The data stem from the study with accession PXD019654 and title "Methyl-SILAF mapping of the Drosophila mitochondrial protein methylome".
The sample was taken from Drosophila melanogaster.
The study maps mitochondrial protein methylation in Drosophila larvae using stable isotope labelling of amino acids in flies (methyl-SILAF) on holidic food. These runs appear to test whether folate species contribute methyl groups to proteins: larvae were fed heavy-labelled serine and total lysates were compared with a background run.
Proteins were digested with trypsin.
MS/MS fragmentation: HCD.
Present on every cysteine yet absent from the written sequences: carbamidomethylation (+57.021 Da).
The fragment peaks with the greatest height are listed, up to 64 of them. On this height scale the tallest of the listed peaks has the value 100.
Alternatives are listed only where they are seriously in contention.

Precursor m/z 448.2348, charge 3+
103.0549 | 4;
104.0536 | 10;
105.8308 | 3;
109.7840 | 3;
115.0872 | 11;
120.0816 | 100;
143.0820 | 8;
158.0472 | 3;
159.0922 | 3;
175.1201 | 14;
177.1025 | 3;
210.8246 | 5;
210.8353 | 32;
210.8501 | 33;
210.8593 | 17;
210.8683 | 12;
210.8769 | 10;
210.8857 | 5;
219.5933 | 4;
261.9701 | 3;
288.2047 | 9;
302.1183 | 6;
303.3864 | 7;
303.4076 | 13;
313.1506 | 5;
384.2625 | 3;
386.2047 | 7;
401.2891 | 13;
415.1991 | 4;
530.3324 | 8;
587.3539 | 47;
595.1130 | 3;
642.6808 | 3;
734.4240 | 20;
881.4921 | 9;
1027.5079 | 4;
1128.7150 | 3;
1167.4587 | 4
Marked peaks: 175.12 is y1 +R, 288.20 is y2 +L, 401.29 is y3 +L, 530.33 is y4 +E, 587.35 is y5 +G, 734.42 is y6 +F, 881.49 is y7 +F, 143.08 is b2 +AA, 384.26 is y3-NH3, 313.15 is b4-H2O, 115.09 is a2, 104.05 is immonium M, 120.08 is immonium F
Putative IDs:
1. AASTMFFGELLR [confident, 99%]
Chemical formula: C61H95N15O17S; Calculated monoisotopic mass: 1341.6751 Da; Matched intensity: 57%; Bonds covered: 8 of 11; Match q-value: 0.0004; Species: Drosophila melanogaster